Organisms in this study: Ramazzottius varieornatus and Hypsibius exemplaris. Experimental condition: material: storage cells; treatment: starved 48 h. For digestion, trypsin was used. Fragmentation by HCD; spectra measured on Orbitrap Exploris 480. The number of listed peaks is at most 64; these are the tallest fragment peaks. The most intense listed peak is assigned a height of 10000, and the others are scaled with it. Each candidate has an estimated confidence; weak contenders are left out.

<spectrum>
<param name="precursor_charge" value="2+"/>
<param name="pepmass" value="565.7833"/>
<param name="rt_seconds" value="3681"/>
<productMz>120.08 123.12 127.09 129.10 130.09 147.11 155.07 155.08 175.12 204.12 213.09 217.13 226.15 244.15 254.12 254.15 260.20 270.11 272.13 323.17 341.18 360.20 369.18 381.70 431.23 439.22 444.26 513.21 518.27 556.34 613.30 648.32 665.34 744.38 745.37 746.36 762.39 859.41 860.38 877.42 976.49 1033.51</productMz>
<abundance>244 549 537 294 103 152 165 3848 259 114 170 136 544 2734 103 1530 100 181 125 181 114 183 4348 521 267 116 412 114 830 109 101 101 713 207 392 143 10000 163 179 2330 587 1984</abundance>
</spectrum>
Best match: PGVDPFSAANR, 0.99
Mods: none; Chemical formula: C49H75N15O16; Calculated monoisotopic mass: 1129.5516 Da; Bonds covered: 9 of 10; Protein match: Uncharacterized protein (RvY_07570-1, A0A1D1V2M9); Residues: 157-167; Neutral mass: 1129.552 Da
Annotation: 120.08 is immonium F, 127.09 is a2, 155.08 is b2, 175.12 is y1, 213.09 is internal DP, 226.15 is a3, 254.15 is b3, 360.20 is y3, 369.18 is b4, 381.70 is y7 2+, 431.23 is y4, 518.27 is y5, 613.30 is b6, 665.34 is y6, 744.38 is y7-H2O, 745.37 is y7-NH3, 762.39 is y7, 859.41 is y8-H2O, 877.42 is y8, 976.49 is y9, 1033.51 is y10